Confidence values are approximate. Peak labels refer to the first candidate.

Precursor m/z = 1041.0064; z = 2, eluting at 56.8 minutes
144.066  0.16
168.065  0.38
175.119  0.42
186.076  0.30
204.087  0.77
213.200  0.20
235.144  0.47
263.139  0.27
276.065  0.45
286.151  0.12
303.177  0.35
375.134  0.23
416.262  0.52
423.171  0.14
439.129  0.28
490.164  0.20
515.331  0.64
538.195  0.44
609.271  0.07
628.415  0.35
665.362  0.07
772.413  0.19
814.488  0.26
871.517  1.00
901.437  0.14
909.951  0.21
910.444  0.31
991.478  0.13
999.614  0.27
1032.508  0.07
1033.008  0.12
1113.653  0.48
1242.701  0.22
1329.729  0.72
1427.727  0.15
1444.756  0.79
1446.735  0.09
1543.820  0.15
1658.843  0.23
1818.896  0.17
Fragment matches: 175.119 (y1), 303.177 (y2), 416.262 (y3), 515.331 (y4), 628.415 (y5), 814.488 (y6), 871.517 (y7), 999.614 (y8), 1113.653 (y9), 1242.701 (y10), 1329.729 (y11), 665.362 (y11^2), 1444.756 (y12), 1543.820 (y13), 772.413 (y13^2), 1658.843 (y14), 1818.896 (y15), 909.951 (y15^2), 991.478 (y16^2), 263.139 (b2), 423.171 (b3), 538.195 (b4), 286.151 (y2-NH3), 1427.727 (y12-NH3), 901.437 (y15-NH3^2), 235.144 (a2), 1032.508 (prec-NH3^2), 276.065 (internal-C(+57.02)D), 375.134 (internal-C(+57.02)DV), 439.129 (internal-YC(+57.02)D), 490.164 (internal-C(+57.02)DVD), 1033.008 (prec-NH3^2 13C)
Likeliest peptide: VYC(+57.02)DVDSENKGWIVIQR
Posterior probability: 0.99
Close rivals: none close
Monoisotopic mass: 2080.0048 Da; Share of listed intensity explained: 82%; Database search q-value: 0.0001; Species: Dreissena polymorpha

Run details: In terms of species, the sample is from Dreissena polymorpha. The study looks for immune proteins of the zebra mussel Dreissena polymorpha by exposing pooled hemolymph ex vivo for 4 h to the protozoan Cryptosporidium parvum or to RNA poly I:C (a virus mimic), against unexposed controls. Hemocytes and plasma were analysed separately by label-free shotgun proteomics, with five replicates per condition and compartment. The protein sample was treated with trypsin for digestion. Source instrument: Q Exactive HF.